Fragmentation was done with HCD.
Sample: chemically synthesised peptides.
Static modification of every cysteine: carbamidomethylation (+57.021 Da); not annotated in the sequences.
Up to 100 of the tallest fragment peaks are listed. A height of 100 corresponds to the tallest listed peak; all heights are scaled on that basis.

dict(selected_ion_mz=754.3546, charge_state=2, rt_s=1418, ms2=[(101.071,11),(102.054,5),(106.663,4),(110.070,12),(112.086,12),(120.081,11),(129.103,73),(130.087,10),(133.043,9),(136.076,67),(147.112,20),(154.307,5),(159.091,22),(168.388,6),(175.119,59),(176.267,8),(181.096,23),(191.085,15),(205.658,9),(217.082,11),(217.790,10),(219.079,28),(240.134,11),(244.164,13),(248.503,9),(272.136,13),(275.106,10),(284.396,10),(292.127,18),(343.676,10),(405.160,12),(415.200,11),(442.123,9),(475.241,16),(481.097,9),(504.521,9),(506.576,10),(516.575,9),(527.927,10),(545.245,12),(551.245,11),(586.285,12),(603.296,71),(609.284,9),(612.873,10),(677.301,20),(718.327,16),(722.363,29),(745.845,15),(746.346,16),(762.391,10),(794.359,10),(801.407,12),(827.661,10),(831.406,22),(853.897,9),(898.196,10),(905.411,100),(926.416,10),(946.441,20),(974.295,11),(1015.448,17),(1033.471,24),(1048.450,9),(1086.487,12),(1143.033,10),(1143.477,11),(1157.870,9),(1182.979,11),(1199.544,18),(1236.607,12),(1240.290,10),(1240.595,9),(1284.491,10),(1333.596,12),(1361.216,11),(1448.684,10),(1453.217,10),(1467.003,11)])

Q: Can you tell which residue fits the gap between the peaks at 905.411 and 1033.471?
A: The separation is 128.060, consistent with glutamine (Q) at residue mass 128.059.

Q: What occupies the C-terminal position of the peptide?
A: Arginine, R.

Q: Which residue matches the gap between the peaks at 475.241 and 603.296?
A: The two peaks differ by 128.055; this matches glutamine (Q), residue mass 128.059.

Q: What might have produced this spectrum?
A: YQNRDIDQWNR (prob. 99%)

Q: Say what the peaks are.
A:
immonium Q: 101.071
immonium R-NH3: 112.086
immonium Y: 136.076
immonium W: 159.091
y1: 175.119
y2-NH3: 272.136
b2-NH3: 275.106
b2: 292.127
y3: 475.241
b4-NH3: 545.245
y4: 603.296
b5: 677.301
y5: 718.327
parent-NH3++: 745.845
parent-NH3++ M+1: 746.346
y6: 831.406
b7: 905.411
y7: 946.441
b8: 1033.471
b10: 1333.596